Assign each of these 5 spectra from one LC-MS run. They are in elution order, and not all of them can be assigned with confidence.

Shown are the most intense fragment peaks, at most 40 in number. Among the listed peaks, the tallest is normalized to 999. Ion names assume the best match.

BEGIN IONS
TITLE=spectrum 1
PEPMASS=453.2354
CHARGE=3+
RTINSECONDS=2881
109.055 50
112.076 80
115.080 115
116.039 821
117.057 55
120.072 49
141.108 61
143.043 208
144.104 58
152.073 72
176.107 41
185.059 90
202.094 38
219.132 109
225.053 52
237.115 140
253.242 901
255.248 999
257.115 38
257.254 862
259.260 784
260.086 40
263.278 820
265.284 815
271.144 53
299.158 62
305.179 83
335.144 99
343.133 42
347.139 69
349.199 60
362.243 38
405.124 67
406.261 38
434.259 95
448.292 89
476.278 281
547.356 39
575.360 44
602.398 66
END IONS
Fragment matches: no ion series assigned
Match: unassigned
Neutral mass: 1356.684 Da

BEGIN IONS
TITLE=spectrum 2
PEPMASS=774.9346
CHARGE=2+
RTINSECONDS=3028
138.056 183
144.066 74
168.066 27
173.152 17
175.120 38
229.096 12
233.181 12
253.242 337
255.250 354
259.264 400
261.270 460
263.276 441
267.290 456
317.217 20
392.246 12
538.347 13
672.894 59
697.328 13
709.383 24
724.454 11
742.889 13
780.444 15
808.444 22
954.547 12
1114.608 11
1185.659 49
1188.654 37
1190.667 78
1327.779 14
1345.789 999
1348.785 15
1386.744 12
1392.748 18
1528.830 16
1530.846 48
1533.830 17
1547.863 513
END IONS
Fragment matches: no ion series assigned
Match: unknown
Neutral mass: 1547.855 Da

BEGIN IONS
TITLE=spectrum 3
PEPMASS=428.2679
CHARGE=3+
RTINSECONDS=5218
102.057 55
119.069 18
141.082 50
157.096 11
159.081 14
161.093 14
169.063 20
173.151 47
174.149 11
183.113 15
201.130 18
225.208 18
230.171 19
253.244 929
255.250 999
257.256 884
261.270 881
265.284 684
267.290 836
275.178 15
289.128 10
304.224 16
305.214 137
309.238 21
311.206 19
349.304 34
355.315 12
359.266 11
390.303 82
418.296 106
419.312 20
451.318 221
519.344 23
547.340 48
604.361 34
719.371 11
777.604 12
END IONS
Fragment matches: no ion series assigned
Match: no confident match
Neutral mass: 1281.782 Da

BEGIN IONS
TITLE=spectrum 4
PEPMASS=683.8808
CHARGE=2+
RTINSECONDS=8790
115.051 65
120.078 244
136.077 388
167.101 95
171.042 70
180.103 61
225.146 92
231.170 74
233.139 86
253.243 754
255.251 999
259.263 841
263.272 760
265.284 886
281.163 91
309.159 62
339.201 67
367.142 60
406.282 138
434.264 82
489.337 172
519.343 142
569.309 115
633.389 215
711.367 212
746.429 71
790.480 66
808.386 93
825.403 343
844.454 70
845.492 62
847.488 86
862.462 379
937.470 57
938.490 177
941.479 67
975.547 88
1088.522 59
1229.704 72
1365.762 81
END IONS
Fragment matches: no ion series assigned
Match: not identified
Neutral mass: 1365.747 Da

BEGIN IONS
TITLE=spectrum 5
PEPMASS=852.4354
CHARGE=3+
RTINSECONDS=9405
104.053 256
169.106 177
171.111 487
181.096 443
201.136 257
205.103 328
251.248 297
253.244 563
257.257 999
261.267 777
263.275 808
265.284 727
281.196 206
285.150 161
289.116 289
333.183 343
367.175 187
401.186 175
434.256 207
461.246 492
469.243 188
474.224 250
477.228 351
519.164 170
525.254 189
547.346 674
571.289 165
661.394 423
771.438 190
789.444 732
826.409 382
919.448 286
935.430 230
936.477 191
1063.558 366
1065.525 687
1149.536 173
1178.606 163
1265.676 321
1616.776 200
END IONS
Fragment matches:
| m/z | ion |
|---|---|
| 104.053 | M immonium |
| 401.186 | internal-APTM |
| 434.256 | b1 |
| 461.246 | y4 |
| 547.346 | b2 |
| 661.394 | b3 |
| 771.438 | b4-H2O |
| 789.444 | b4 |
| 919.448 | b5-NH3 |
| 936.477 | b5 |
| 1065.525 | b6 |
| 1178.606 | b7 |
Match: [TMTpro]-EINQM[Oxidation]EISGDITLTSAAPTMI (prob. 0.90)
Neutral mass: 2554.284 Da

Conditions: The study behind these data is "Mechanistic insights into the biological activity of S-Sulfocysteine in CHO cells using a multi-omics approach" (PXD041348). Organism(s): Cricetulus griseus. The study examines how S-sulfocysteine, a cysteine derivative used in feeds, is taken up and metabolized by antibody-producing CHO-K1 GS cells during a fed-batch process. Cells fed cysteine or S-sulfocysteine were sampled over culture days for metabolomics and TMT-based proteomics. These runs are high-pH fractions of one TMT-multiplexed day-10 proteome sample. Sample conditions: run type: fraction series; strain: CHO-K1 GS; material: cells; extract: tryptic peptides, high pH reversed-phase fraction; fraction: fraction 2. Cleaved with trypsin. What were the spectra measured on? timsTOF Pro.